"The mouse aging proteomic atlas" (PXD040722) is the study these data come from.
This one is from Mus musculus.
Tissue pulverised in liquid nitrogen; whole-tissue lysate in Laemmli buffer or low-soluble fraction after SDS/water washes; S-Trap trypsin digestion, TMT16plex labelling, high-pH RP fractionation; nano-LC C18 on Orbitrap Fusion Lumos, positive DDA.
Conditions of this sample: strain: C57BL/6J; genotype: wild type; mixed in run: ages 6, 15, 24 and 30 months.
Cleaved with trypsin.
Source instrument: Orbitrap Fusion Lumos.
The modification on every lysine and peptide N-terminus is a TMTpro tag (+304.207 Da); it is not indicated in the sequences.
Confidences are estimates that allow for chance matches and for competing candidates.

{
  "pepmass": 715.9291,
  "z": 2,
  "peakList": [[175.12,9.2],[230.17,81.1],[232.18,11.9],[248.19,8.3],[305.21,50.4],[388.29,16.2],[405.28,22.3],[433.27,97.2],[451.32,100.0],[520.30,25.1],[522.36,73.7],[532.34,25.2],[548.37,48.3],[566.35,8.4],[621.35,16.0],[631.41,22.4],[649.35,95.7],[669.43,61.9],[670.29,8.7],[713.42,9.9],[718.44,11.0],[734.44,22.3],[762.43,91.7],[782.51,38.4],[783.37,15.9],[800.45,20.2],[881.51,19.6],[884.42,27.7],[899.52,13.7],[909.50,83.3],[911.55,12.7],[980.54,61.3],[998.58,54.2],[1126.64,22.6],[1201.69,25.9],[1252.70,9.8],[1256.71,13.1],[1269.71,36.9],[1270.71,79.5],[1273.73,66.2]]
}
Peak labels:
  451.32 y_1 +K
  566.35 y_2 +D
  713.42 y_3 +F
  800.45 y_4 +S
  899.52 y_5 +V
  998.58 y_6 +V
  433.27 b_1 +Q
  532.34 b_2 +V
  631.41 b_3 +V
  718.44 b_4 +S
  980.54 b_6 +FD
  881.51 y_5-H2O
  405.28 a_1
  305.21 tag ion
Peptide call: QVVSFDK - 0.99
Mods: only the fixed ones
Elemental formula: C53[13C]14H109N11[15N]4O18
Bond coverage: 6 of 6
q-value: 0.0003
Source protein: T-box transcription factor TBX15 (Tbx15, O70306)
Location: 212-218
Protein's organism: Mus musculus
Observed mass: 1429.844 Da